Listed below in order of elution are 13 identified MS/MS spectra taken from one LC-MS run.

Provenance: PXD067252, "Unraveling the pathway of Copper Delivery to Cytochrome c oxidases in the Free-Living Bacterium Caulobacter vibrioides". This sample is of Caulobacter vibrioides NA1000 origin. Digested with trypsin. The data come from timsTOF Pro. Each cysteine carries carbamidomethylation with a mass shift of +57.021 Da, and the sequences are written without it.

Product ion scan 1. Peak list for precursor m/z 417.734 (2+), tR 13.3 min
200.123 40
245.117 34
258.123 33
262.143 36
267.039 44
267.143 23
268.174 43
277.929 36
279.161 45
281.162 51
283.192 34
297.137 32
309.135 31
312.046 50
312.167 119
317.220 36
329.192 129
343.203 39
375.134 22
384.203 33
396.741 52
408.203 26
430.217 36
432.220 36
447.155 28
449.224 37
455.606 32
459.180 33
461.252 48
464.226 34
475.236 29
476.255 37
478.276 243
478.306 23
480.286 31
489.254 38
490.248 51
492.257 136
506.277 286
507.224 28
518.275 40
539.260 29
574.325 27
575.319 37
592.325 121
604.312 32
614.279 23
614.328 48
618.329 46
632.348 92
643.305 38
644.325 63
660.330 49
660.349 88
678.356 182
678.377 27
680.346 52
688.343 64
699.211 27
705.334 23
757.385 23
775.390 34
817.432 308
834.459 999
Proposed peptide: RSVYPGR [probable]
Calculated monoisotopic mass: 833.4508 Da
Identified fragments:
200.123 40 unassigned
245.117 34 unassigned
258.123 33 unassigned
262.143 36 unassigned
267.039 44 unassigned
267.143 23 unassigned
268.174 43 unassigned
277.929 36 unassigned
279.161 45 unassigned
281.162 51 unassigned
283.192 34 unassigned
297.137 32 unassigned
309.135 31 unassigned
312.046 50 unassigned
312.167 119 y3-NH3
317.220 36 unassigned
329.192 129 y3
343.203 39 b3
375.134 22 unassigned
384.203 33 unassigned
396.741 52 unassigned
408.203 26 unassigned
430.217 36 unassigned
432.220 36 unassigned
447.155 28 unassigned
449.224 37 unassigned
455.606 32 unassigned
459.180 33 unassigned
461.252 48 unassigned
464.226 34 unassigned
475.236 29 y4-NH3
476.255 37 unassigned
478.276 243 a4
478.306 23 unassigned
480.286 31 unassigned
489.254 38 b4-NH3
490.248 51 unassigned
492.257 136 y4
506.277 286 b4
507.224 28 unassigned
518.275 40 unassigned
539.260 29 unassigned
574.325 27 unassigned
575.319 37 unassigned
592.325 121 unassigned
604.312 32 unassigned
614.279 23 unassigned
614.328 48 unassigned
618.329 46 unassigned
632.348 92 a6
643.305 38 unassigned
644.325 63 unassigned
660.330 49 unassigned
660.349 88 b6
678.356 182 y6
678.377 27 unassigned
680.346 52 unassigned
688.343 64 unassigned
699.211 27 unassigned
705.334 23 unassigned
757.385 23 unassigned
775.390 34 unassigned
817.432 308 unassigned
834.459 999 p

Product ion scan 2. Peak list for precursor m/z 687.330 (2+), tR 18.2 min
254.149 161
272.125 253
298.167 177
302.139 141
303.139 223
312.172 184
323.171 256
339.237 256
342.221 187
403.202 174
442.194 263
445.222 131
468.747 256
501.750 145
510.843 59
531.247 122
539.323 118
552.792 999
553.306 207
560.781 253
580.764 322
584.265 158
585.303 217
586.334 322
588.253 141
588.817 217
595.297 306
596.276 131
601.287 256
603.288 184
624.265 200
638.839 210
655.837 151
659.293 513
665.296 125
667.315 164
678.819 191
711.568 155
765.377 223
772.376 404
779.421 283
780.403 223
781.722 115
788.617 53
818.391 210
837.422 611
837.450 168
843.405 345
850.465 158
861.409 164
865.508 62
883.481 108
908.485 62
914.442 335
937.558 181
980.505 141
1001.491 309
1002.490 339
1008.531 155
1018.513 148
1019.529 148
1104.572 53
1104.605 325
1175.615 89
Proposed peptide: TAEASAALAEM(ox)HR [confident]
Calculated monoisotopic mass: 1372.6405 Da
Identified fragments:
254.149 161 unassigned
272.125 253 int. AEA
298.167 177 unassigned
302.139 141 b3
303.139 223 unassigned
312.172 184 y2
323.171 256 unassigned
339.237 256 unassigned
342.221 187 unassigned
403.202 174 unassigned
442.194 263 b5-H2O
445.222 131 unassigned
468.747 256 unassigned
501.750 145 unassigned
510.843 59 unassigned
531.247 122 b6
539.323 118 unassigned
552.792 999 unassigned
553.306 207 unassigned
560.781 253 unassigned
580.764 322 unassigned
584.265 158 b7-H2O
585.303 217 unassigned
586.334 322 unassigned
588.253 141 y4
588.817 217 unassigned
595.297 306 y5-CH4SO
596.276 131 unassigned
601.287 256 y11++
603.288 184 unassigned
624.265 200 unassigned
638.839 210 unassigned
655.837 151 unassigned
659.293 513 y5
665.296 125 unassigned
667.315 164 unassigned
678.819 191 p-NH3++
711.568 155 unassigned
765.377 223 unassigned
772.376 404 y6
779.421 283 unassigned
780.403 223 unassigned
781.722 115 unassigned
788.617 53 unassigned
818.391 210 unassigned
837.422 611 unassigned
837.450 168 unassigned
843.405 345 y7
850.465 158 unassigned
861.409 164 unassigned
865.508 62 unassigned
883.481 108 unassigned
908.485 62 unassigned
914.442 335 y8
937.558 181 unassigned
980.505 141 unassigned
1001.491 309 y9
1002.490 339 y9 isotope
1008.531 155 unassigned
1018.513 148 unassigned
1019.529 148 unassigned
1104.572 53 unassigned
1104.605 325 unassigned
1175.615 89 unassigned

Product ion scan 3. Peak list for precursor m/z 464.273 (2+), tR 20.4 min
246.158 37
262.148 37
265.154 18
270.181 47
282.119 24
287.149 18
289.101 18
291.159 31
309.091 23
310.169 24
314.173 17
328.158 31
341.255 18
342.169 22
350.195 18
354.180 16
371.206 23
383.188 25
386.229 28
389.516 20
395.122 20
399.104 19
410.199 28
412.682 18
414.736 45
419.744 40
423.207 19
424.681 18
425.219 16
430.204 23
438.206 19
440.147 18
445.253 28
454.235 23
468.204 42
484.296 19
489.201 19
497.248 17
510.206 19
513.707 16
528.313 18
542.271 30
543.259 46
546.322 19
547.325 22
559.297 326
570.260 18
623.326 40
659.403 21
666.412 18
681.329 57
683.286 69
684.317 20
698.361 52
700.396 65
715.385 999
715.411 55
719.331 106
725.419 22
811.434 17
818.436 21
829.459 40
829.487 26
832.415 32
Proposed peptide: VIGVNGAAAR [confident]
Calculated monoisotopic mass: 926.5298 Da
Identified fragments:
246.158 37 y2
262.148 37 unassigned
265.154 18 unassigned
270.181 47 b3
282.119 24 unassigned
287.149 18 unassigned
289.101 18 unassigned
291.159 31 unassigned
309.091 23 unassigned
310.169 24 unassigned
314.173 17 unassigned
328.158 31 unassigned
341.255 18 unassigned
342.169 22 unassigned
350.195 18 unassigned
354.180 16 unassigned
371.206 23 y4-NH3
383.188 25 unassigned
386.229 28 unassigned
389.516 20 unassigned
395.122 20 unassigned
399.104 19 unassigned
410.199 28 unassigned
412.682 18 unassigned
414.736 45 y9++
419.744 40 unassigned
423.207 19 unassigned
424.681 18 unassigned
425.219 16 unassigned
430.204 23 unassigned
438.206 19 unassigned
440.147 18 unassigned
445.253 28 y5
454.235 23 unassigned
468.204 42 unassigned
484.296 19 unassigned
489.201 19 unassigned
497.248 17 unassigned
510.206 19 unassigned
513.707 16 unassigned
528.313 18 unassigned
542.271 30 y6-NH3
543.259 46 unassigned
546.322 19 unassigned
547.325 22 unassigned
559.297 326 y6
570.260 18 unassigned
623.326 40 unassigned
659.403 21 unassigned
666.412 18 unassigned
681.329 57 unassigned
683.286 69 unassigned
684.317 20 unassigned
698.361 52 y8-NH3
700.396 65 unassigned
715.385 999 y8
715.411 55 unassigned
719.331 106 unassigned
725.419 22 unassigned
811.434 17 unassigned
818.436 21 unassigned
829.459 40 unassigned
829.487 26 unassigned
832.415 32 unassigned

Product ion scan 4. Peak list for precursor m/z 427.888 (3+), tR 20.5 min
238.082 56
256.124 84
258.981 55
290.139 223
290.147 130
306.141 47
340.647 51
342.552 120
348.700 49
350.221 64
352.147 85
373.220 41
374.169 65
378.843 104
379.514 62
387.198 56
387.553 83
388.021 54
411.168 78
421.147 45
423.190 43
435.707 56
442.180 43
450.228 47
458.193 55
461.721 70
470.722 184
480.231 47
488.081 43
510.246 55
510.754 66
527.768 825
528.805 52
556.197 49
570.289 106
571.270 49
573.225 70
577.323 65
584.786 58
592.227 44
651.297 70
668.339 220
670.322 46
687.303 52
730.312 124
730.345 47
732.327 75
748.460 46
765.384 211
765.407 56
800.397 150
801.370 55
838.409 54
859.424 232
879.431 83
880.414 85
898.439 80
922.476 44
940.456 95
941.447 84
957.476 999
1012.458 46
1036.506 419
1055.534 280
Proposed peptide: LNPPLRGEDDR [confident]
Calculated monoisotopic mass: 1280.6473 Da
Identified fragments:
238.082 56 unassigned
256.124 84 unassigned
258.981 55 unassigned
290.139 223 unassigned
290.147 130 y2
306.141 47 unassigned
340.647 51 unassigned
342.552 120 unassigned
348.700 49 unassigned
350.221 64 unassigned
352.147 85 unassigned
373.220 41 unassigned
374.169 65 y6++
378.843 104 unassigned
379.514 62 unassigned
387.198 56 unassigned
387.553 83 unassigned
388.021 54 unassigned
411.168 78 unassigned
421.147 45 unassigned
423.190 43 unassigned
435.707 56 unassigned
442.180 43 unassigned
450.228 47 unassigned
458.193 55 unassigned
461.721 70 unassigned
470.722 184 y8-NH3++
480.231 47 unassigned
488.081 43 unassigned
510.246 55 unassigned
510.754 66 unassigned
527.768 825 y9++
528.805 52 unassigned
556.197 49 unassigned
570.289 106 unassigned
571.270 49 unassigned
573.225 70 y5-H2O
577.323 65 unassigned
584.786 58 y10++
592.227 44 unassigned
651.297 70 unassigned
668.339 220 int. PLRGED
670.322 46 unassigned
687.303 52 unassigned
730.312 124 y6-NH3
730.345 47 unassigned
732.327 75 unassigned
748.460 46 b7
765.384 211 unassigned
765.407 56 unassigned
800.397 150 unassigned
801.370 55 unassigned
838.409 54 unassigned
859.424 232 unassigned
879.431 83 unassigned
880.414 85 unassigned
898.439 80 unassigned
922.476 44 unassigned
940.456 95 y8-NH3
941.447 84 unassigned
957.476 999 y8
1012.458 46 unassigned
1036.506 419 y9-H2O
1055.534 280 unassigned

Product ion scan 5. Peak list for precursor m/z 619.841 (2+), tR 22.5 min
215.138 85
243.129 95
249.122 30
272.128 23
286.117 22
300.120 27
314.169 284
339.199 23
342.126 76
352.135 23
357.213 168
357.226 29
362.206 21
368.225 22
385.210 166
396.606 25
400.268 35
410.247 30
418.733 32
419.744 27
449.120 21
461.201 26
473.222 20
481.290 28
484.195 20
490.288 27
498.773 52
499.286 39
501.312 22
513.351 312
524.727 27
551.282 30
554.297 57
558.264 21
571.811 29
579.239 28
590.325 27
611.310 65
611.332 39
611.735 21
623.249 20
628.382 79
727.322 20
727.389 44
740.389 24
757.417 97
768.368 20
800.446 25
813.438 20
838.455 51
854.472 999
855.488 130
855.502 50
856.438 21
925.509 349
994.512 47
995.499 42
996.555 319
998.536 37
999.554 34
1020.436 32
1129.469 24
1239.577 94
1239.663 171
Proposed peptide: IEAAPEDIRPK [confident]
Calculated monoisotopic mass: 1237.6667 Da
Identified fragments:
215.138 85 a2
243.129 95 b2
249.122 30 unassigned
272.128 23 unassigned
286.117 22 unassigned
300.120 27 unassigned
314.169 284 b3
339.199 23 unassigned
342.126 76 unassigned
352.135 23 unassigned
357.213 168 a4
357.226 29 unassigned
362.206 21 unassigned
368.225 22 unassigned
385.210 166 b4
396.606 25 unassigned
400.268 35 y3
410.247 30 unassigned
418.733 32 y7-H2O++
419.744 27 unassigned
449.120 21 unassigned
461.201 26 unassigned
473.222 20 unassigned
481.290 28 unassigned
484.195 20 unassigned
490.288 27 unassigned
498.773 52 y9++
499.286 39 unassigned
501.312 22 unassigned
513.351 312 y4
524.727 27 unassigned
551.282 30 unassigned
554.297 57 y10-H2O++
558.264 21 unassigned
571.811 29 unassigned
579.239 28 unassigned
590.325 27 unassigned
611.310 65 b6
611.332 39 p-NH3++
611.735 21 unassigned
623.249 20 unassigned
628.382 79 y5
727.322 20 unassigned
727.389 44 unassigned
740.389 24 y6-NH3
757.417 97 y6
768.368 20 unassigned
800.446 25 unassigned
813.438 20 unassigned
838.455 51 unassigned
854.472 999 y7
855.488 130 unassigned
855.502 50 unassigned
856.438 21 unassigned
925.509 349 y8
994.512 47 unassigned
995.499 42 b9
996.555 319 y9
998.536 37 unassigned
999.554 34 unassigned
1020.436 32 unassigned
1129.469 24 unassigned
1239.577 94 unassigned
1239.663 171 unassigned

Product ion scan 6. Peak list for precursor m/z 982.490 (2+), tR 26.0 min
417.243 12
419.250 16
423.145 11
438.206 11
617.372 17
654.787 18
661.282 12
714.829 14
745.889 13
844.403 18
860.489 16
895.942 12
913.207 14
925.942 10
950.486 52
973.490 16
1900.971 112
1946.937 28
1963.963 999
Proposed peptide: LVM(ox)DGENTEVDKTVIER [probable]
Calculated monoisotopic mass: 1962.9568 Da
Identified fragments:
417.243 12 y3
419.250 16 unassigned
423.145 11 unassigned
438.206 11 unassigned
617.372 17 y5
654.787 18 unassigned
661.282 12 b6
714.829 14 unassigned
745.889 13 unassigned
844.403 18 unassigned
860.489 16 y7
895.942 12 unassigned
913.207 14 unassigned
925.942 10 y16++
950.486 52 p-CH4SO++
973.490 16 p-H2O++
1900.971 112 unassigned
1946.937 28 unassigned
1963.963 999 p

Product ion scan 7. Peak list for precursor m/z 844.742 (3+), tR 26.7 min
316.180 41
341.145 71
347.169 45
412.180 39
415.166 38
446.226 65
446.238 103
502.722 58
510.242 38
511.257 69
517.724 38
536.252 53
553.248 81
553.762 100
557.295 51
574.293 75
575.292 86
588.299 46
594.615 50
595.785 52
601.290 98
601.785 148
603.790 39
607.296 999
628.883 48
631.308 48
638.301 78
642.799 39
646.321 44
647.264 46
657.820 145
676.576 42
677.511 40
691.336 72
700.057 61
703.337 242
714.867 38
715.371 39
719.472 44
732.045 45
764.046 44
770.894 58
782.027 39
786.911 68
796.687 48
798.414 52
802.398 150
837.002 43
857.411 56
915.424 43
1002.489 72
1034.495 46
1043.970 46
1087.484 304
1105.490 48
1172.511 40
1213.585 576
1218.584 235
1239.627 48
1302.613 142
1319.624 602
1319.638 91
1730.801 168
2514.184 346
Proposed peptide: KAM(ox)EQQNGTTLTPDQAVEQGVDR [probable]
Calculated monoisotopic mass: 2531.1922 Da
Identified fragments:
316.180 41 unassigned
341.145 71 int. PDQ
347.169 45 b3
412.180 39 int. PDQA
415.166 38 unassigned
446.226 65 unassigned
446.238 103 y4
502.722 58 b9++
510.242 38 unassigned
511.257 69 unassigned
517.724 38 unassigned
536.252 53 unassigned
553.248 81 b10++
553.762 100 unassigned
557.295 51 unassigned
574.293 75 y5
575.292 86 unassigned
588.299 46 unassigned
594.615 50 unassigned
595.785 52 unassigned
601.290 98 b11-NH3++
601.785 148 unassigned
603.790 39 unassigned
607.296 999 y11++
628.883 48 unassigned
631.308 48 unassigned
638.301 78 unassigned
642.799 39 unassigned
646.321 44 unassigned
647.264 46 unassigned
657.820 145 y12++
676.576 42 unassigned
677.511 40 unassigned
691.336 72 unassigned
700.057 61 unassigned
703.337 242 y6
714.867 38 unassigned
715.371 39 unassigned
719.472 44 unassigned
732.045 45 unassigned
764.046 44 unassigned
770.894 58 unassigned
782.027 39 unassigned
786.911 68 unassigned
796.687 48 unassigned
798.414 52 unassigned
802.398 150 y7
837.002 43 unassigned
857.411 56 unassigned
915.424 43 b17++
1002.489 72 unassigned
1034.495 46 unassigned
1043.970 46 b19++
1087.484 304 b10-H2O
1105.490 48 b10
1172.511 40 unassigned
1213.585 576 y11
1218.584 235 b11
1239.627 48 unassigned
1302.613 142 b12-NH3
1319.624 602 b12
1319.638 91 unassigned
1730.801 168 b16
2514.184 346 unassigned

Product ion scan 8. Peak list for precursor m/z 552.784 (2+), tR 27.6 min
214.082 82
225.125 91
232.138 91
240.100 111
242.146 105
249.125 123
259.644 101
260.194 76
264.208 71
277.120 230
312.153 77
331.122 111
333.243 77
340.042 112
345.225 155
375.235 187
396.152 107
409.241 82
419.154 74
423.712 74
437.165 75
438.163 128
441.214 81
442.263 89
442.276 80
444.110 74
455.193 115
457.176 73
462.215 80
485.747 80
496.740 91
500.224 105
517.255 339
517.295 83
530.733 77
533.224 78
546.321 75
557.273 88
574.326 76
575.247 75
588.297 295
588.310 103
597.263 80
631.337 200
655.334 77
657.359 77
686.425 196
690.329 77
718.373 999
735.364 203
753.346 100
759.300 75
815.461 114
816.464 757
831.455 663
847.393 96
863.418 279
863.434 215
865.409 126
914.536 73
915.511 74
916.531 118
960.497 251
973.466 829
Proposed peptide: LQQFAPNMR [probable]
Calculated monoisotopic mass: 1103.5546 Da
Identified fragments:
214.082 82 unassigned
225.125 91 b2-NH3
232.138 91 unassigned
240.100 111 unassigned
242.146 105 b2
249.125 123 unassigned
259.644 101 unassigned
260.194 76 unassigned
264.208 71 unassigned
277.120 230 unassigned
312.153 77 unassigned
331.122 111 unassigned
333.243 77 unassigned
340.042 112 unassigned
345.225 155 unassigned
375.235 187 unassigned
396.152 107 unassigned
409.241 82 unassigned
419.154 74 unassigned
423.712 74 unassigned
437.165 75 unassigned
438.163 128 unassigned
441.214 81 unassigned
442.263 89 unassigned
442.276 80 unassigned
444.110 74 unassigned
455.193 115 unassigned
457.176 73 unassigned
462.215 80 unassigned
485.747 80 unassigned
496.740 91 unassigned
500.224 105 y4-NH3
517.255 339 y4
517.295 83 unassigned
530.733 77 unassigned
533.224 78 unassigned
546.321 75 unassigned
557.273 88 unassigned
574.326 76 unassigned
575.247 75 unassigned
588.297 295 y5
588.310 103 b5
597.263 80 unassigned
631.337 200 unassigned
655.334 77 unassigned
657.359 77 unassigned
686.425 196 unassigned
690.329 77 unassigned
718.373 999 unassigned
735.364 203 y6
753.346 100 unassigned
759.300 75 unassigned
815.461 114 unassigned
816.464 757 unassigned
831.455 663 unassigned
847.393 96 unassigned
863.418 279 y7
863.434 215 unassigned
865.409 126 unassigned
914.536 73 unassigned
915.511 74 unassigned
916.531 118 unassigned
960.497 251 unassigned
973.466 829 unassigned

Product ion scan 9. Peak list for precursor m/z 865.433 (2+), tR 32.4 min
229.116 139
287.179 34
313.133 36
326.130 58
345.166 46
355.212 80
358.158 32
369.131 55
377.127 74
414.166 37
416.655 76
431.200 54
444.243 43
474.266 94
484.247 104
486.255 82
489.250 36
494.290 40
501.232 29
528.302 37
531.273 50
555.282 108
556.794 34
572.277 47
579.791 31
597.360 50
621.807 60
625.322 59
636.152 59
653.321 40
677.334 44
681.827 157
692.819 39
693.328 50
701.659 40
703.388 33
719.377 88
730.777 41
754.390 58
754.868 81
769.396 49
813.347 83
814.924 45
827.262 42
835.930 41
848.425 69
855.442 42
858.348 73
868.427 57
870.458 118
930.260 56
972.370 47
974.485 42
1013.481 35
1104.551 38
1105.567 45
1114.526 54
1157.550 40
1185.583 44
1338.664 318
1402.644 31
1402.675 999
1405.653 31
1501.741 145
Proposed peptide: EVVPM(ox)VSEM(ox)IVEHAK [probable]
Calculated monoisotopic mass: 1728.8426 Da
Identified fragments:
229.116 139 b2
287.179 34 unassigned
313.133 36 unassigned
326.130 58 unassigned
345.166 46 unassigned
355.212 80 y3
358.158 32 unassigned
369.131 55 unassigned
377.127 74 unassigned
414.166 37 unassigned
416.655 76 unassigned
431.200 54 int. PM(ox)VS
444.243 43 unassigned
474.266 94 unassigned
484.247 104 y4
486.255 82 unassigned
489.250 36 unassigned
494.290 40 unassigned
501.232 29 unassigned
528.302 37 unassigned
531.273 50 unassigned
555.282 108 unassigned
556.794 34 unassigned
572.277 47 b5
579.791 31 y10++
597.360 50 unassigned
621.807 60 unassigned
625.322 59 unassigned
636.152 59 unassigned
653.321 40 y11++
677.334 44 unassigned
681.827 157 unassigned
692.819 39 unassigned
693.328 50 y12-NH3++
701.659 40 unassigned
703.388 33 unassigned
719.377 88 unassigned
730.777 41 unassigned
754.390 58 unassigned
754.868 81 unassigned
769.396 49 unassigned
813.347 83 unassigned
814.924 45 unassigned
827.262 42 unassigned
835.930 41 unassigned
848.425 69 unassigned
855.442 42 unassigned
858.348 73 unassigned
868.427 57 unassigned
870.458 118 unassigned
930.260 56 unassigned
972.370 47 unassigned
974.485 42 unassigned
1013.481 35 unassigned
1104.551 38 unassigned
1105.567 45 unassigned
1114.526 54 unassigned
1157.550 40 unassigned
1185.583 44 unassigned
1338.664 318 unassigned
1402.644 31 unassigned
1402.675 999 y12
1405.653 31 unassigned
1501.741 145 y13

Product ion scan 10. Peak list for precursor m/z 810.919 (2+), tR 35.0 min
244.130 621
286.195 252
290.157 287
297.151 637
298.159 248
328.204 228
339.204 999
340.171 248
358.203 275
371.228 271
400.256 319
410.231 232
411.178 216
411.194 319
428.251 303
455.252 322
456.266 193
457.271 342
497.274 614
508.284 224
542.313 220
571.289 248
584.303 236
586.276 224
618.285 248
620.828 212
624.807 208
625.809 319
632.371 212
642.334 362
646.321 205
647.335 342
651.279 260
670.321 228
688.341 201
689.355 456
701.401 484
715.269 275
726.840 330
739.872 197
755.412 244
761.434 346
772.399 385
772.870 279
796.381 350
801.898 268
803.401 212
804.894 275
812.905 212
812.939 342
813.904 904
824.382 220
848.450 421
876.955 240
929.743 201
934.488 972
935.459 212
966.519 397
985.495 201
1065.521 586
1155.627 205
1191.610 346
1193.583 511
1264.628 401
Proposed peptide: AATIAQMSSLSGDQLK [probable]
Calculated monoisotopic mass: 1619.8189 Da
Identified fragments:
244.130 621 b3
286.195 252 unassigned
290.157 287 unassigned
297.151 637 unassigned
298.159 248 unassigned
328.204 228 unassigned
339.204 999 b4-H2O
340.171 248 unassigned
358.203 275 unassigned
371.228 271 y3-NH3
400.256 319 a5
410.231 232 unassigned
411.178 216 unassigned
411.194 319 unassigned
428.251 303 b5
455.252 322 unassigned
456.266 193 unassigned
457.271 342 unassigned
497.274 614 unassigned
508.284 224 unassigned
542.313 220 unassigned
571.289 248 unassigned
584.303 236 unassigned
586.276 224 unassigned
618.285 248 unassigned
620.828 212 unassigned
624.807 208 unassigned
625.809 319 unassigned
632.371 212 unassigned
642.334 362 unassigned
646.321 205 unassigned
647.335 342 y6
651.279 260 unassigned
670.321 228 b7-NH3
688.341 201 unassigned
689.355 456 y13++
701.401 484 unassigned
715.269 275 unassigned
726.840 330 unassigned
739.872 197 y14++
755.412 244 unassigned
761.434 346 unassigned
772.399 385 unassigned
772.870 279 unassigned
796.381 350 unassigned
801.898 268 unassigned
803.401 212 unassigned
804.894 275 unassigned
812.905 212 unassigned
812.939 342 unassigned
813.904 904 unassigned
824.382 220 unassigned
848.450 421 unassigned
876.955 240 unassigned
929.743 201 unassigned
934.488 972 y9
935.459 212 unassigned
966.519 397 unassigned
985.495 201 unassigned
1065.521 586 y10
1155.627 205 unassigned
1191.610 346 unassigned
1193.583 511 y11
1264.628 401 y12

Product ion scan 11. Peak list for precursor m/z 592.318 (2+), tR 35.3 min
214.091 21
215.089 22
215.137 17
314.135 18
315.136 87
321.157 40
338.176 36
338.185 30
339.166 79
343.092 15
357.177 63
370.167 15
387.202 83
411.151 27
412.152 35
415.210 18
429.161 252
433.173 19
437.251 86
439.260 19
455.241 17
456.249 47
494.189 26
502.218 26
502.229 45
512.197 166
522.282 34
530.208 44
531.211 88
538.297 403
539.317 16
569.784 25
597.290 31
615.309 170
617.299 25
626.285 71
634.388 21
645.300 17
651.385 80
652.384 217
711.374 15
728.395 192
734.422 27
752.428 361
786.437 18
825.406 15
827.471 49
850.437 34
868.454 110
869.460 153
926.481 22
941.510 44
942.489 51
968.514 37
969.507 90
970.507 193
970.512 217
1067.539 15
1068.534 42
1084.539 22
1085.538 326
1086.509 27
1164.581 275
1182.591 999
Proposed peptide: EINVIIDPDR [probable]
Calculated monoisotopic mass: 1182.6245 Da
Identified fragments:
214.091 21 unassigned
215.089 22 unassigned
215.137 17 a2
314.135 18 unassigned
315.136 87 unassigned
321.157 40 unassigned
338.176 36 unassigned
338.185 30 unassigned
339.166 79 b3-H2O
343.092 15 unassigned
357.177 63 b3
370.167 15 y3-NH3
387.202 83 y3
411.151 27 unassigned
412.152 35 unassigned
415.210 18 unassigned
429.161 252 unassigned
433.173 19 unassigned
437.251 86 unassigned
439.260 19 unassigned
455.241 17 unassigned
456.249 47 b4
494.189 26 unassigned
502.218 26 unassigned
502.229 45 y4
512.197 166 unassigned
522.282 34 unassigned
530.208 44 unassigned
531.211 88 unassigned
538.297 403 unassigned
539.317 16 unassigned
569.784 25 unassigned
597.290 31 unassigned
615.309 170 y5
617.299 25 unassigned
626.285 71 unassigned
634.388 21 unassigned
645.300 17 unassigned
651.385 80 unassigned
652.384 217 unassigned
711.374 15 y6-NH3
728.395 192 y6
734.422 27 unassigned
752.428 361 unassigned
786.437 18 unassigned
825.406 15 unassigned
827.471 49 y7
850.437 34 unassigned
868.454 110 unassigned
869.460 153 unassigned
926.481 22 unassigned
941.510 44 y8
942.489 51 unassigned
968.514 37 unassigned
969.507 90 unassigned
970.507 193 unassigned
970.512 217 unassigned
1067.539 15 unassigned
1068.534 42 unassigned
1084.539 22 unassigned
1085.538 326 unassigned
1086.509 27 unassigned
1164.581 275 unassigned
1182.591 999 unassigned

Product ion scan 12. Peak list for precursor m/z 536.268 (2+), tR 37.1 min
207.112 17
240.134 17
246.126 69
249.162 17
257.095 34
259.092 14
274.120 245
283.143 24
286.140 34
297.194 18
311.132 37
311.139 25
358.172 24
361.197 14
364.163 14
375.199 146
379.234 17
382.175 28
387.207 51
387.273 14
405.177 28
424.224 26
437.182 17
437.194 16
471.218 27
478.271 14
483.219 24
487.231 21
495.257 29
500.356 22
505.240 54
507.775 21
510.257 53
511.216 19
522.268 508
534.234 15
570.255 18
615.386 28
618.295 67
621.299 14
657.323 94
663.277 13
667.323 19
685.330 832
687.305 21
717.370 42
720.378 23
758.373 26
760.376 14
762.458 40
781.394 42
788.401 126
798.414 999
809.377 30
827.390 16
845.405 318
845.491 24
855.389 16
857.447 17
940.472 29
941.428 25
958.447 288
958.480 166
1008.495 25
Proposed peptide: LCLYFAER [confident]
Calculated monoisotopic mass: 1070.5219 Da
Identified fragments:
207.112 17 unassigned
240.134 17 unassigned
246.126 69 a2
249.162 17 unassigned
257.095 34 unassigned
259.092 14 unassigned
274.120 245 b2
283.143 24 int. YF-CO
286.140 34 unassigned
297.194 18 unassigned
311.132 37 unassigned
311.139 25 int. YF
358.172 24 y3-NH3
361.197 14 unassigned
364.163 14 unassigned
375.199 146 y3
379.234 17 unassigned
382.175 28 int. YFA
387.207 51 b3
387.273 14 unassigned
405.177 28 unassigned
424.224 26 int. LYF
437.182 17 unassigned
437.194 16 unassigned
471.218 27 y7-NH3++
478.271 14 unassigned
483.219 24 unassigned
487.231 21 unassigned
495.257 29 int. LYFA
500.356 22 unassigned
505.240 54 y4-NH3
507.775 21 unassigned
510.257 53 unassigned
511.216 19 int. YFAE
522.268 508 y4
534.234 15 unassigned
570.255 18 unassigned
615.386 28 unassigned
618.295 67 unassigned
621.299 14 unassigned
657.323 94 unassigned
663.277 13 unassigned
667.323 19 y5-H2O
685.330 832 y5
687.305 21 unassigned
717.370 42 unassigned
720.378 23 unassigned
758.373 26 unassigned
760.376 14 unassigned
762.458 40 unassigned
781.394 42 y6-NH3
788.401 126 unassigned
798.414 999 y6
809.377 30 unassigned
827.390 16 unassigned
845.405 318 unassigned
845.491 24 unassigned
855.389 16 unassigned
857.447 17 unassigned
940.472 29 unassigned
941.428 25 y7-NH3
958.447 288 y7
958.480 166 unassigned
1008.495 25 unassigned

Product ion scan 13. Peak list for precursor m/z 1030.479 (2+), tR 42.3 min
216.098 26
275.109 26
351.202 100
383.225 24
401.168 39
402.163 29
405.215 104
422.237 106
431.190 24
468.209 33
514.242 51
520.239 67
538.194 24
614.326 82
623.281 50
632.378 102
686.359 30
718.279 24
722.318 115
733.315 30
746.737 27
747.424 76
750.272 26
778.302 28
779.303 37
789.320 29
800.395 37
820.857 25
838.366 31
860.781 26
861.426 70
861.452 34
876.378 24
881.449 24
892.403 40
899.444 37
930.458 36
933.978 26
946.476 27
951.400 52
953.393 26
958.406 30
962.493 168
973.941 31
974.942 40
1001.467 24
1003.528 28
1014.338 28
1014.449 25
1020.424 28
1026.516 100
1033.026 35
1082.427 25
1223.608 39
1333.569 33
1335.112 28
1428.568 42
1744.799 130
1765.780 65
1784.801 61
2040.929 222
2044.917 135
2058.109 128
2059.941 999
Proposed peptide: IYQDMADNFTDNPLAGFK [confident]
Calculated monoisotopic mass: 2058.9357 Da
Identified fragments:
216.098 26 unassigned
275.109 26 unassigned
351.202 100 y3
383.225 24 unassigned
401.168 39 unassigned
402.163 29 unassigned
405.215 104 b3
422.237 106 y4
431.190 24 unassigned
468.209 33 unassigned
514.242 51 unassigned
520.239 67 b4
538.194 24 int. YQDM
614.326 82 unassigned
623.281 50 unassigned
632.378 102 y6
686.359 30 unassigned
718.279 24 unassigned
722.318 115 b6
733.315 30 unassigned
746.737 27 unassigned
747.424 76 unassigned
750.272 26 unassigned
778.302 28 unassigned
779.303 37 unassigned
789.320 29 unassigned
800.395 37 unassigned
820.857 25 unassigned
838.366 31 unassigned
860.781 26 unassigned
861.426 70 unassigned
861.452 34 y8
876.378 24 unassigned
881.449 24 unassigned
892.403 40 y16++
899.444 37 unassigned
930.458 36 unassigned
933.978 26 unassigned
946.476 27 unassigned
951.400 52 b8
953.393 26 unassigned
958.406 30 unassigned
962.493 168 y9
973.941 31 y17++
974.942 40 unassigned
1001.467 24 unassigned
1003.528 28 unassigned
1014.338 28 unassigned
1014.449 25 unassigned
1020.424 28 unassigned
1026.516 100 unassigned
1033.026 35 unassigned
1082.427 25 unassigned
1223.608 39 y11
1333.569 33 unassigned
1335.112 28 unassigned
1428.568 42 b12
1744.799 130 unassigned
1765.780 65 y16-H2O
1784.801 61 unassigned
2040.929 222 unassigned
2044.917 135 unassigned
2058.109 128 unassigned
2059.941 999 p